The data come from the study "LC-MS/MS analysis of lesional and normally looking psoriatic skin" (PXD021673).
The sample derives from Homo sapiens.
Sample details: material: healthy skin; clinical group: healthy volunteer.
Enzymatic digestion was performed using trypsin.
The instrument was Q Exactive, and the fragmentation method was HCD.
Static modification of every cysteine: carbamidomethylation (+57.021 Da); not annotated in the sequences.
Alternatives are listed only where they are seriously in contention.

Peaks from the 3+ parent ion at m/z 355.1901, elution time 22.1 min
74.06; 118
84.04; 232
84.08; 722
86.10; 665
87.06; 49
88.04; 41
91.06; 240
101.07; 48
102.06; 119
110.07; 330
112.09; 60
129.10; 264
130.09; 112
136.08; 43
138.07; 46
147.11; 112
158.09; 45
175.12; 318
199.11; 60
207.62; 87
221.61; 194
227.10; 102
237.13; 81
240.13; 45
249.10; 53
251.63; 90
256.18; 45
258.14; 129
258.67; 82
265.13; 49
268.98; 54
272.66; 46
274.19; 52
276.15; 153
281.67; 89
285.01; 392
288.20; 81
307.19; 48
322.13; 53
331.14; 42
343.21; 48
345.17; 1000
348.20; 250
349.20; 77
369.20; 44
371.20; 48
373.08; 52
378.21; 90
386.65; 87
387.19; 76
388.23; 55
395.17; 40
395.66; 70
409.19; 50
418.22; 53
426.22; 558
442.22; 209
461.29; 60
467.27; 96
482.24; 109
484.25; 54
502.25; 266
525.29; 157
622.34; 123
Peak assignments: 345.17 b(3) | 426.22 y(4) | 110.07 immonium H | 175.12 y(1) | 442.22 b(4) | 221.61 b(4)++ | 525.29 y(5) | 622.34 y(6) | 112.09 immonium R-NH3 | 409.19 y(4)-NH3 | 158.09 y(1)-NH3 | 369.20 y(3)
Shortlist:
1) RMGPPVGGHR	99%
Mods: none; Calculated monoisotopic mass: 1062.5505 Da; Precursor error: -1.9 ppm; Intensity explained: 33%; Backbone bonds with an ion: 6 of 9; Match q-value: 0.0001; From protein: Heterogeneous nuclear ribonucleoprotein L (HNRNPL, P14866); Location: 344-353; Species: Homo sapiens; Precursor neutral mass: 1062.548 Da